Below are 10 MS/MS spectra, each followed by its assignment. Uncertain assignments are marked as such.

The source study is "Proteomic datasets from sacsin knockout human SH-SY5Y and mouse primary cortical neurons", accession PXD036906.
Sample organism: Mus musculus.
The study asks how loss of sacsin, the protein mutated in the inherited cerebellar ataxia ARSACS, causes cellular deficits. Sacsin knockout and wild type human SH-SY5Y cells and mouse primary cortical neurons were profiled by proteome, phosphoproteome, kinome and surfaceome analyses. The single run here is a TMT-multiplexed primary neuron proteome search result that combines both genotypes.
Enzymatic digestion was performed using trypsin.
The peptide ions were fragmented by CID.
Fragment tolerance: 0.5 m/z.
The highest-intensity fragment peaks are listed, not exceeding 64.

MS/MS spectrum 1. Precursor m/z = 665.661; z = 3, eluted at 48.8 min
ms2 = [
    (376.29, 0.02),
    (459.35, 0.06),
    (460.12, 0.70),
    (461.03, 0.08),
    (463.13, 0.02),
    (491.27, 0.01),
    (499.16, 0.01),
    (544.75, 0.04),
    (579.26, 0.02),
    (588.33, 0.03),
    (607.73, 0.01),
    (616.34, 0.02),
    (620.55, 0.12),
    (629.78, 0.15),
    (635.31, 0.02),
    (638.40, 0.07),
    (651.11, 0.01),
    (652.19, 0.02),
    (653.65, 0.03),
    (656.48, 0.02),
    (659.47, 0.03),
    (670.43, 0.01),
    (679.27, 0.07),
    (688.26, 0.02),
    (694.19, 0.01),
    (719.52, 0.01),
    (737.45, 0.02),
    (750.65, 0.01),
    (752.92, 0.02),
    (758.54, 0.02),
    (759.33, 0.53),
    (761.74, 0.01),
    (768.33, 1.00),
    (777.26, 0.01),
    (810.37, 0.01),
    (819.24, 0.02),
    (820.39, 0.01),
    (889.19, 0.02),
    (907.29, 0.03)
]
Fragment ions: 638.40 is y3 +FDK[TMT6plex], 737.45 is y4 +V, 768.33 is y11++, 460.12 is b2 +[TMT6plex]-DD, 544.75 is b7++, 588.33 is b8++ +S, 629.78 is b9++ +T[Dehydrated], 679.27 is b10++ +V, 759.33 is y11-H2O++, 579.26 is b8-H2O++, 620.55 is b9-H2O++ or y3-H2O, 461.03 is b2 M+1
ID: [TMT6plex]-DDPHAC[Carbamidomethyl]YST[Dehydrated]VFDK[TMT6plex] 0.60 / [TMT6plex]-DDPHAC[Carbamidomethyl]YS[Dehydrated]TVFDK[TMT6plex] 0.25
The peaks do not settle the modification site.
Neutral mass: 1993.961 Da

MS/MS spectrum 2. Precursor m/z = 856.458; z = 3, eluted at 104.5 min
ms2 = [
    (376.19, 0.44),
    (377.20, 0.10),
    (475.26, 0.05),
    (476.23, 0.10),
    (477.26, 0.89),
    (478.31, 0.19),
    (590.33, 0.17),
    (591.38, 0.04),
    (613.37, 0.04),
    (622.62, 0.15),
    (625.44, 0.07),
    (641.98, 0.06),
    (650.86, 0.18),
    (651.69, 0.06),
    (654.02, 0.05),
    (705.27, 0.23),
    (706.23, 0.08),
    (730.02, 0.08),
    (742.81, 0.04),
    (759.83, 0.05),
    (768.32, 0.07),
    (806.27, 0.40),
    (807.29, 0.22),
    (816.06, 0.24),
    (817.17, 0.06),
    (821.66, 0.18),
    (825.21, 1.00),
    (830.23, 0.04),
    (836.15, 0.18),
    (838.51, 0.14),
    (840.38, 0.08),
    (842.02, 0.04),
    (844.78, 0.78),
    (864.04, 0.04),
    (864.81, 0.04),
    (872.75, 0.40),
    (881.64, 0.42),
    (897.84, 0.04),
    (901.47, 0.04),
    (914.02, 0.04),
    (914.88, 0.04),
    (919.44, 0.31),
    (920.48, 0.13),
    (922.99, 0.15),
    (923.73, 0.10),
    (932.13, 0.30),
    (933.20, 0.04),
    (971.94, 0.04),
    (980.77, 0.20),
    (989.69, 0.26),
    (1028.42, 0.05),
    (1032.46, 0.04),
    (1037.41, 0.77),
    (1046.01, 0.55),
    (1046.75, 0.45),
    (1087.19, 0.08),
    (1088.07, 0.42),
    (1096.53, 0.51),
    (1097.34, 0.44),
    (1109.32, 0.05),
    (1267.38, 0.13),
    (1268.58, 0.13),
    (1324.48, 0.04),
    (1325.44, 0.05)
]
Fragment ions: 376.19 is y1 +K[TMT6plex], 477.26 is y2 +T, 590.33 is y3 +I, 705.27 is y4 +D, 806.27 is y5 +T, 919.44 is y6 +L, 1032.46 is y7 +I, 622.62 is y9++ +PN, 650.86 is y10++ +G, 730.02 is y12++ +GT, 836.15 is y14++ +PD, 840.38 is b4, 1109.32 is b7 +GPD, 1267.38 is b9 +GT, 1324.48 is b10 +G, 768.32 is b12++ +PN, 825.21 is b13++ +I, 881.64 is b14++ +L, 932.13 is b15++ +T, 989.69 is b16++ +D, 1046.01 is b17++ +I, 1096.53 is b18++ +T, 901.47 is y6-H2O, 613.37 is y9-H2O++, 641.98 is y10-H2O++, 816.06 is b13-H2O++, 922.99 is b15-H2O++, 377.20 is y1 M+1, 478.31 is y2 M+1, 591.38 is y3 M+1, 706.23 is y4 M+1, 807.29 is y5 M+1, 920.48 is y6 M+1
ID: [TMT6plex]-IW[Trp->Kynurenin]C[Carbamidomethyl]FGPDGTGPNILTDITK[TMT6plex] 0.85
Formula: C110[13C]8H185N25[15N]2O34S | Matched intensity: 61% | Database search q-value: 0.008 | Neutral mass: 2566.352 Da | Stretches of unproven order: I1-F4, P6-D7, G8-T9, P11-N12

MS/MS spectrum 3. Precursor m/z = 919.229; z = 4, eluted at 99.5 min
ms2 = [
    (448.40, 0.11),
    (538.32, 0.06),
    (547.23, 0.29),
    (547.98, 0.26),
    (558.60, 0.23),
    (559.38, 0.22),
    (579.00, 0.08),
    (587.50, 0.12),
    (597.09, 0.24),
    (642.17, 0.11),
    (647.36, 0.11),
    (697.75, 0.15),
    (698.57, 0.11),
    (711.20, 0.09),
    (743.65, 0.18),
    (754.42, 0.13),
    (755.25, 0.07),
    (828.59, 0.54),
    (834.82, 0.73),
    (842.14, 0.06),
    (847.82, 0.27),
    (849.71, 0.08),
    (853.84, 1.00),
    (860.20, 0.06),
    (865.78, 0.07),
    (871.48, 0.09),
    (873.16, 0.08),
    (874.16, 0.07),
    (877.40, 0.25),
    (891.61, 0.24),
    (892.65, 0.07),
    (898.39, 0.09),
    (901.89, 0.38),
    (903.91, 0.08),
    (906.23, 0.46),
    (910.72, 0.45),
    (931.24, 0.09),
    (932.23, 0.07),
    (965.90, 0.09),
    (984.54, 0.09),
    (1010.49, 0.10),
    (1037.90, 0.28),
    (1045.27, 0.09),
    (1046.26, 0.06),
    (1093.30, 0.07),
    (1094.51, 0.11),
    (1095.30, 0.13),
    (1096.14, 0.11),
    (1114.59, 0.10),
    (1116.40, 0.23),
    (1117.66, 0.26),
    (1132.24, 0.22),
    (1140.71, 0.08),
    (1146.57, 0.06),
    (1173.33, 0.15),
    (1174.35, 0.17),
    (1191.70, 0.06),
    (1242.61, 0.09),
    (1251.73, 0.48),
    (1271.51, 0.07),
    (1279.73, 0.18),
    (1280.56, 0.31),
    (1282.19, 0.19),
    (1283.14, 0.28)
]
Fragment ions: 448.40 is y6++, 597.09 is y9++ +VPT, 647.36 is y10++ +T, 754.42 is y12++ +IT, 901.89 is y14++ +FF, 965.90 is y15++ +Q, 1037.90 is y17++ +GS, 1095.30 is y18++ +N[Deamidated], 834.82 is y21+++ +PNT, 1279.73 is y22++ +G, 853.84 is y22+++, 1116.40 is b9, 873.16 is b16++, 1010.49 is b18++ +QF, 1140.71 is b20++ +FI, 1282.19 is b23-H2O++, 877.40 is y23+++ or y6-H2O
ID: [TMT6plex]-EGLLSMANAGPNTN[Deamidated]GSQFFITTVPTPHLDGK[TMT6plex] 0.65 / [TMT6plex]-EGLLSMAN[Deamidated]AGPNTNGSQFFITTVPTPHLDGK[TMT6plex] 0.15 / [TMT6plex]-EGLLSMANAGPN[Deamidated]TNGSQFFITTVPTPHLDGK[TMT6plex] 0.10
The peaks do not settle the modification site.
Neutral mass: 3672.887 Da

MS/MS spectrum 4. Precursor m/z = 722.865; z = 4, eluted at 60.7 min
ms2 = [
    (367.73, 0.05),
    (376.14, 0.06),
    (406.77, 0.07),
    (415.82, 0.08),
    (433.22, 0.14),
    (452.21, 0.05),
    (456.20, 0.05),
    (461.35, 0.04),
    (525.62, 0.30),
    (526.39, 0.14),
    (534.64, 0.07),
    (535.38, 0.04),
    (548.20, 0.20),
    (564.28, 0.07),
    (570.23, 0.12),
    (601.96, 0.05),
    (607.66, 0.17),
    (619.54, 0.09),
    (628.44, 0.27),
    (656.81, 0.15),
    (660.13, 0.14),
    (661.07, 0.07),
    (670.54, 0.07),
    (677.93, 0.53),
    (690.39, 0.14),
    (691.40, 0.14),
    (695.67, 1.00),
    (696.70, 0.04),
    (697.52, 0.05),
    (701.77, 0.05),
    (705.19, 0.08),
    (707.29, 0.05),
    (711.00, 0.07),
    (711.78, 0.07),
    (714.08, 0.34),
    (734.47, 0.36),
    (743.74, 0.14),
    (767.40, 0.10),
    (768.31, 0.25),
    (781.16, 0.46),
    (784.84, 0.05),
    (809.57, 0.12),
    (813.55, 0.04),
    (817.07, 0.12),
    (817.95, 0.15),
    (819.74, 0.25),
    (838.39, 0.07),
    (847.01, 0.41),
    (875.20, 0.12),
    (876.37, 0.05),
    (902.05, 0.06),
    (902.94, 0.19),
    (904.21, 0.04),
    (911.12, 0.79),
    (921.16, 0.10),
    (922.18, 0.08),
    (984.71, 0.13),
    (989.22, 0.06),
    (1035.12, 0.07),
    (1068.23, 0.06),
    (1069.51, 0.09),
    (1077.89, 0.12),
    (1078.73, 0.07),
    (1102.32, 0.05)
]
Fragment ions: 376.14 is y1 +K[TMT6plex], 433.22 is y2 +G, 548.20 is y3 +D, 367.73 is y4++ +W, 628.44 is y8++, 677.93 is y9++ +V, 847.01 is y13++, 911.12 is y14++ +Q, 607.66 is y14+++, 984.71 is y15++ +F, 656.81 is y15+++, 1035.12 is y16++ +T, 690.39 is y16+++, 743.74 is y17+++ +C[Carbamidomethyl], 660.13 is b4, 768.31 is b12++, 1077.89 is b17++, 734.47 is y10++ or y4, 661.07 is b4 M+1
ID: [TMT6plex]-TETVC[Carbamidomethyl]TFQD[Dehydrated]GALVQHQQWDGK[TMT6plex] 0.85
Formula: C121[13C]8H196N32[15N]2O39S | Matched intensity: 43% | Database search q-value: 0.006 | Neutral mass: 2887.431 Da | Stretches of unproven order: T1-V4, D9-L12, Q14-Q17

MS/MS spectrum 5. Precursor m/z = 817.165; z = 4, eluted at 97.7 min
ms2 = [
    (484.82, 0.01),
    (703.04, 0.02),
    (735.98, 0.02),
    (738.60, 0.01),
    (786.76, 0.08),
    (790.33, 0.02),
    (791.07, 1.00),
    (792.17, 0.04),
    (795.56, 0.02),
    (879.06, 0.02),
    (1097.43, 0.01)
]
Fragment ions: 791.07 is y11++, 786.76 is b12++, 879.06 is b14++ +NA
ID: [TMT6plex]-AYHEQLSVAEITNAC[Carbamidomethyl]FEPANQM[Carbamidomethyl]VK[TMT6plex] 0.30
Neutral mass: 3264.631 Da

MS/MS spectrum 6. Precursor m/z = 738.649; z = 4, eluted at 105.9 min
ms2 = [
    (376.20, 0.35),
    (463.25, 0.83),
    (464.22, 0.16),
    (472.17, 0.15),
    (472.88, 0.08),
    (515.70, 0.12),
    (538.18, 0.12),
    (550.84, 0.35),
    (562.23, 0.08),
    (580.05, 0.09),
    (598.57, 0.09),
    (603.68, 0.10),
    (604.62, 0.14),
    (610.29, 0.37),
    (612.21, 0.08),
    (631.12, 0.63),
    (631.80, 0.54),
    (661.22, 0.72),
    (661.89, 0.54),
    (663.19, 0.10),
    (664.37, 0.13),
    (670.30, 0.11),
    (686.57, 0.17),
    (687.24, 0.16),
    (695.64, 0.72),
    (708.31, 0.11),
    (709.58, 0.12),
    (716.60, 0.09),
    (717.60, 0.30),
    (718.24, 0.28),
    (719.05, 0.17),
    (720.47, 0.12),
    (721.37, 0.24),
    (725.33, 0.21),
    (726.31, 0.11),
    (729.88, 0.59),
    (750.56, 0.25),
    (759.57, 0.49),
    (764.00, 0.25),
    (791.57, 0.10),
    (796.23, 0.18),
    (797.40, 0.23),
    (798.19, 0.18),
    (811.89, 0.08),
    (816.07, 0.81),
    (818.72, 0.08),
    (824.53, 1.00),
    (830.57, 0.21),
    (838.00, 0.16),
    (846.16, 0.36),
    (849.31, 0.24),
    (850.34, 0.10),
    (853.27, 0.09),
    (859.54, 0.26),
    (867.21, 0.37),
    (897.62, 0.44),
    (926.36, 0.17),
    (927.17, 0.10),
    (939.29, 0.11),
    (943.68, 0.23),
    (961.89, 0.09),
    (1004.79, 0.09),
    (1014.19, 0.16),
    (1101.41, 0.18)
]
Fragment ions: 376.20 is y1 +K[TMT6plex], 550.84 is y7++, 695.64 is y9++ +Q[Deamidated]C[Carbamidomethyl], 759.57 is y10++ +Q, 816.07 is y11++ +L, 897.62 is y12++ +Y, 725.33 is b5, 943.68 is b7 +AF, 661.22 is b10++ +SQY, 718.24 is b11++ +L, 612.21 is y3 or b4, 726.31 is b5 M+1
ID: [TMT6plex]-GLVLIAFSQYLQQ[Deamidated]C[Carbamidomethyl]PFDEHVK[TMT6plex] 0.75 / [TMT6plex]-GLVLIAFSQYLQ[Deamidated]QC[Carbamidomethyl]PFDEHVK[TMT6plex] 0.20
The peaks do not settle the modification site.
Neutral mass: 2950.567 Da

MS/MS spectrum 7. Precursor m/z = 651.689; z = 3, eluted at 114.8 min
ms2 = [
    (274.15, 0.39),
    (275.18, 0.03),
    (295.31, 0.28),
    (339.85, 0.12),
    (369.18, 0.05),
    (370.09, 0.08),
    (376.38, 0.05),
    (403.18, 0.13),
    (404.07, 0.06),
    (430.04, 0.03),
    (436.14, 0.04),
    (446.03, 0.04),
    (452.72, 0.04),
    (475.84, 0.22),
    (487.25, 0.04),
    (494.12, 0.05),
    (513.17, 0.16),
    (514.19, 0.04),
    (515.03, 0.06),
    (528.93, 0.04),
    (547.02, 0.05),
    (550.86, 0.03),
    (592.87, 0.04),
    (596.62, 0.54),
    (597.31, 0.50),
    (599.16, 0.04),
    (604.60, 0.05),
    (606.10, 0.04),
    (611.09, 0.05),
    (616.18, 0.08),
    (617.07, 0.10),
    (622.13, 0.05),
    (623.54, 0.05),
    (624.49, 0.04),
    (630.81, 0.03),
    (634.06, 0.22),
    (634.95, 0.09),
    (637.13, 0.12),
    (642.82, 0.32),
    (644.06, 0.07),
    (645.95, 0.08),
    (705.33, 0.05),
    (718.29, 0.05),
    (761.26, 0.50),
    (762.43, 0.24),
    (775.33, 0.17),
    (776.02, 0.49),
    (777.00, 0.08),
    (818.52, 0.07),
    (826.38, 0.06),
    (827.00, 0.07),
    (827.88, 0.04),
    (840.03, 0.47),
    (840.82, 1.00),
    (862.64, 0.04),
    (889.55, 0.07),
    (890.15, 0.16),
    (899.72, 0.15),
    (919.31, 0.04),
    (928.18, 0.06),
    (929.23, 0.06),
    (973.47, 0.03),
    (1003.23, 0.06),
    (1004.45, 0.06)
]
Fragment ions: 274.15 is y2 +VR, 403.18 is y3 +E, 475.84 is y8++, 596.62 is y10++ +LE, 827.00 is y14++, 761.26 is b5, 776.02 is b12++, 840.82 is b13++ +E, 890.15 is b14++ +V, 762.43 is b5 M+1
ID: [TMT6plex]-AVFVDLEPTVIDEVR with a sodium ion in place of a proton (+21.982 Da) (unlocalised) 0.90
Neutral mass: 1952.045 Da

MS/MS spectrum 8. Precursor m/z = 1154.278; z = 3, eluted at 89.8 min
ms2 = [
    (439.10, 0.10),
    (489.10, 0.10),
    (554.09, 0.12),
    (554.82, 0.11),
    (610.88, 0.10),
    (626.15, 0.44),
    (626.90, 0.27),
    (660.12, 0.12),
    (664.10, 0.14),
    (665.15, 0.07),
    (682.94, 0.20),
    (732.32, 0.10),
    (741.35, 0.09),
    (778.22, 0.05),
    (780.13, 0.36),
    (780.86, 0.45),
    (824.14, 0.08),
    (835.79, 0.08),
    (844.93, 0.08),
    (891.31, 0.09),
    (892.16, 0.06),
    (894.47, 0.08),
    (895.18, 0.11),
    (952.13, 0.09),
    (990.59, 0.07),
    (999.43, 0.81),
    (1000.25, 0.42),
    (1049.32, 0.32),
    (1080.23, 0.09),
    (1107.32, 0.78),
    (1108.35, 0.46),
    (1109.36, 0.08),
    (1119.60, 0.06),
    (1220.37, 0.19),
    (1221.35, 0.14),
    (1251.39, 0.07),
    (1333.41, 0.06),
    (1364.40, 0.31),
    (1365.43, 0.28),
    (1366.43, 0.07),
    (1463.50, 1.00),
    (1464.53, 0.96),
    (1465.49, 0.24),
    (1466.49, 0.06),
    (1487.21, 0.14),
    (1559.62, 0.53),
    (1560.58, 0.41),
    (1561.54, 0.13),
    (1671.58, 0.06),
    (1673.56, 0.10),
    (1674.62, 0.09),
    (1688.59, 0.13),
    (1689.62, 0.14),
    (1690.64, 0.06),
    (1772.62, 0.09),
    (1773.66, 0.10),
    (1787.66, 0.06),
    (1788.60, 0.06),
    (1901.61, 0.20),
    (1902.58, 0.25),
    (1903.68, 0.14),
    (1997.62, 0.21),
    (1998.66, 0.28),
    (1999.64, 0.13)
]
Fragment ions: 489.10 is y2 +LK[TMT6plex], 741.35 is y4 +HD, 895.18 is y6 +GD[Dehydrated], 1107.32 is y8 +PD, 554.09 is y8++, 1220.37 is y9 +L, 610.88 is y9++, 1333.41 is y10 +I, 1559.62 is y12 +PE, 780.13 is y12++, 1688.59 is y13 +E, 844.93 is y13++, 1787.66 is y14 +V, 894.47 is y14++, 999.43 is y16++ +PI, 1049.32 is y17++ +V, 664.10 is b4, 824.14 is b5 +C[Carbamidomethyl], 952.13 is b6 +Q, 1080.23 is b7 +Q, 1251.39 is b9 +NG, 626.15 is b9++, 1364.40 is b10 +I, 1463.50 is b11 +V, 1673.56 is b13 +PI, 1772.62 is b14 +V, 1901.61 is b15 +E, 1998.66 is b16 +P, 1671.58 is y13-NH3, 835.79 is y13-H2O++, 665.15 is b4 M+1, 1108.35 is y8 M+1, 1221.35 is y9 M+1, 1365.43 is b10 M+1, 1464.53 is b11 M+1, 1674.62 is b13 M+1, 1689.62 is y13 M+1, 1773.66 is b14 M+1, 1788.60 is y14 M+1, 1902.58 is b15 M+1, 1999.64 is b16 M+1
ID: [TMT6plex]-YASIC[Carbamidomethyl]QQNGIVPIVEPEILPDGD[Dehydrated]HDLK[TMT6plex] 0.55 / [TMT6plex]-YASIC[Carbamidomethyl]QQNGIVPIVEPEILPD[Dehydrated]GDHDLK[TMT6plex] 0.25 / [TMT6plex]-YASIC[Carbamidomethyl]QQNGIVPIVEPEILPDGDHD[Dehydrated]LK[TMT6plex] 0.10
The peaks do not settle the modification site.
Neutral mass: 3459.812 Da

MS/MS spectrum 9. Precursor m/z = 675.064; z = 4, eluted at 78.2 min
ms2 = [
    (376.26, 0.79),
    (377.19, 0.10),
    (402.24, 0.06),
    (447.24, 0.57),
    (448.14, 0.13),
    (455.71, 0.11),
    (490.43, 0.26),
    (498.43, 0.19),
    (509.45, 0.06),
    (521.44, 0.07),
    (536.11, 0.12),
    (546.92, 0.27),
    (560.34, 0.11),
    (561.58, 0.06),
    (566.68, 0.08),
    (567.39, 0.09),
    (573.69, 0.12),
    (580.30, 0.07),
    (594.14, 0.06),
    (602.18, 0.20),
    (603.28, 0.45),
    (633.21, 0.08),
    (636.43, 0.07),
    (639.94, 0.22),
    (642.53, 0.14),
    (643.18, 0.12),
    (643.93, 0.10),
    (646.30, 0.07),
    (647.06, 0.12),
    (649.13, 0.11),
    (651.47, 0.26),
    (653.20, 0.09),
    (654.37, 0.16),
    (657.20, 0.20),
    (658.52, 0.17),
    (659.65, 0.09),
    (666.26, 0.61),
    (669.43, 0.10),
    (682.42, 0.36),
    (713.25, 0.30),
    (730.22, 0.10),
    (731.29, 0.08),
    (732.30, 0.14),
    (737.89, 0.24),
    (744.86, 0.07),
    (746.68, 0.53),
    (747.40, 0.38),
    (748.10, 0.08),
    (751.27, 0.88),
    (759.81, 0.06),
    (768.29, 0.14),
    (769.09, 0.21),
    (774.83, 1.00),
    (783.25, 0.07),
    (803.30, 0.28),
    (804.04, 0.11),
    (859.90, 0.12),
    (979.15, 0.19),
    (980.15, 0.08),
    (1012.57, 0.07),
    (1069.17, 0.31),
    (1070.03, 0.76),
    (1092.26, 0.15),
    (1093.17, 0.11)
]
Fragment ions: 376.26 is y1 +K[TMT6plex], 447.24 is y2 +A, 560.34 is y3 +L, 509.45 is y7++, 566.68 is y8++ +D, 602.18 is y9++ +A, 682.42 is y10++ +C[Carbamidomethyl], 498.43 is y11+++ +E, 803.30 is y12++ +L, 536.11 is y12+++, 859.90 is y13++ +L, 730.22 is y17+++, 979.15 is b6, 490.43 is b6++, 1092.26 is b7 +L, 546.92 is b7++, 603.28 is b8++ +L, 748.10 is b10++ +EC[Carbamidomethyl], 783.25 is b11++ +A, 651.47 is b14+++ +DDR, 1069.17 is b16++ +AD, 713.25 is b16+++, 751.27 is b17+++ +L, 746.68 is y11++ or y5, 377.19 is y1 M+1, 448.14 is y2 M+1, 980.15 is b6 M+1, 1093.17 is b7 M+1
ID: [TMT6plex]-EC[Trioxidation]C[Carbamidomethyl]HGDLLEC[Carbamidomethyl]ADDRADLAK[TMT6plex] 0.85
Formula: C102[13C]8H179N29[15N]2O41S3 | Matched intensity: 53% | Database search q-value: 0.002 | Neutral mass: 2696.227 Da | Stretches of unproven order: E1-C2, C3-D6, D13-R14, A15-D16

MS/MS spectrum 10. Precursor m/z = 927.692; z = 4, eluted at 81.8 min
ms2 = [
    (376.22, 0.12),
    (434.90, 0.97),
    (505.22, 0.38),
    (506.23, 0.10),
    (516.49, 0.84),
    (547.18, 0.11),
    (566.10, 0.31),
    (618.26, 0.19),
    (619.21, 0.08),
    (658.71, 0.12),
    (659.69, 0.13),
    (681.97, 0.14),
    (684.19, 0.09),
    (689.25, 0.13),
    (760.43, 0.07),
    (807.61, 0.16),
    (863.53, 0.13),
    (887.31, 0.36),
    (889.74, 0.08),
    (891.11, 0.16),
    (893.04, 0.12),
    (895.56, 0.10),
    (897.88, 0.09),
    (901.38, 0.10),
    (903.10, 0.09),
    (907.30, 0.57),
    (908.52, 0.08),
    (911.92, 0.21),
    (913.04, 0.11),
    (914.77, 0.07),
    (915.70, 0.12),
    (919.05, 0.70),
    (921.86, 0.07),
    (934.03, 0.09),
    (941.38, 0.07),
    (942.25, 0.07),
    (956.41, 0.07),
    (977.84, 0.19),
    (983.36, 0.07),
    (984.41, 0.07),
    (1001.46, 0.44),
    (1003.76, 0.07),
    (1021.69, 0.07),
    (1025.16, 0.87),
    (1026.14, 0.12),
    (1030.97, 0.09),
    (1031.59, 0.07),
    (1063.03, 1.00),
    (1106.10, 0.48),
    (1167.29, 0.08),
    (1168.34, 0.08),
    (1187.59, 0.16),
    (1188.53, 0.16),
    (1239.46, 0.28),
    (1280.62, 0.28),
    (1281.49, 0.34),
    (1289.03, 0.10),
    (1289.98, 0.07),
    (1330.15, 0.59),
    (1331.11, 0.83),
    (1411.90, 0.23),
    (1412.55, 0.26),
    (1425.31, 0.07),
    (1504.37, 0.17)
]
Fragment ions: 376.22 is y1 +K[TMT6plex], 505.22 is y2 +E, 618.26 is y3 +L, 689.25 is y4 +A, 760.43 is y5 +A, 681.97 is y10++, 863.53 is y13++ +FSE, 956.41 is y15++ +GE, 1280.62 is y21++, 1330.15 is y22++ +V, 887.31 is y22+++, 1411.90 is y23++ +Y, 941.38 is y23+++, 547.18 is b3 +[TMT6plex]-AFV, 684.19 is b4 +H, 901.38 is b21+++, 1030.97 is b25+++, 1031.59 is b6-H2O, 1187.59 is y19++ or b8-H2O, 506.23 is y2 M+1, 619.21 is y3 M+1
ID: [TMT6plex]-AFVHW[Oxidation]YVGEGM[Oxidation]EEGEFSEAREDMAALEK[TMT6plex] 0.50 / [TMT6plex]-AFVH[Oxidation]WYVGEGM[Oxidation]EEGEFSEAREDMAALEK[TMT6plex] 0.10 / [TMT6plex]-AFVHW[Oxidation]YVGEGMEEGEFSEAREDM[Oxidation]AALEK[TMT6plex] 0.05
The peaks do not settle the modification site.
Neutral mass: 3706.739 Da